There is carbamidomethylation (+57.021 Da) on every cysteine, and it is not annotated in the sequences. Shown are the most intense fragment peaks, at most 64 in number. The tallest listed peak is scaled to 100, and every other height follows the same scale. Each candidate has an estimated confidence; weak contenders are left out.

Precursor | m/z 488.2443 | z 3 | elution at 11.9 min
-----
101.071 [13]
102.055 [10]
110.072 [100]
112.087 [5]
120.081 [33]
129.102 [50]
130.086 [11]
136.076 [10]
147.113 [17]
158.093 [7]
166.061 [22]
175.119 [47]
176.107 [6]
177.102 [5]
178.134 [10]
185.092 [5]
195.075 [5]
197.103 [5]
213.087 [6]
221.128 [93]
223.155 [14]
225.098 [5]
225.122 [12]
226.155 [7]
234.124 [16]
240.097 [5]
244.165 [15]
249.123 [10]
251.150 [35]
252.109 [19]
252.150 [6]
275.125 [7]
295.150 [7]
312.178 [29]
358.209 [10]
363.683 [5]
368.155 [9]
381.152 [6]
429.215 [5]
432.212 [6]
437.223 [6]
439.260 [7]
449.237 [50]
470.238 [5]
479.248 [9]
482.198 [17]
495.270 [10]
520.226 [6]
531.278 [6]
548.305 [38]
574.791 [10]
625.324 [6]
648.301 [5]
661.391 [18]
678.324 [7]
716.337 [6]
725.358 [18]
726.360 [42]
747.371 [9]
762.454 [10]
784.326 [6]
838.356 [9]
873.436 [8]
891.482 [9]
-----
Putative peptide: LHSSM[+15.9949]ETLVHHR (99%)
Modified residues: oxidation on M5
Formula: C61H99N21O19S
Monoisotopic mass: 1461.7147 Da
Neutral mass: 1461.711 Da
Order taken from the database: L1-H2, S3-M5, E6-T7
Matched peaks: 102.055 is imm(E), 110.072 is imm(H), 112.087 is imm(R-NH3), 158.093 is y1-NH3, 175.119 is y1, 223.155 is a2, 225.122 is y3++, 251.150 is b2, 295.150 is y2-NH3, 312.178 is y2, 432.212 is y3-NH3, 449.237 is y3, 531.278 is y4-NH3, 548.305 is y4, 661.391 is y5, 784.326 is b7-H2O, 891.482 is y7

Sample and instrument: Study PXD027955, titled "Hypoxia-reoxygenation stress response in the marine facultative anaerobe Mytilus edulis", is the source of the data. The specimen is from Mytilus edulis. The sample: material: digestive gland mitochondria; extract: phosphoprotein enrichment; treatment: hypoxia-reoxygenation (10 min anoxia, 15 min reoxygenation). enzyme=trypsin. Acquisition was done on Q Exactive.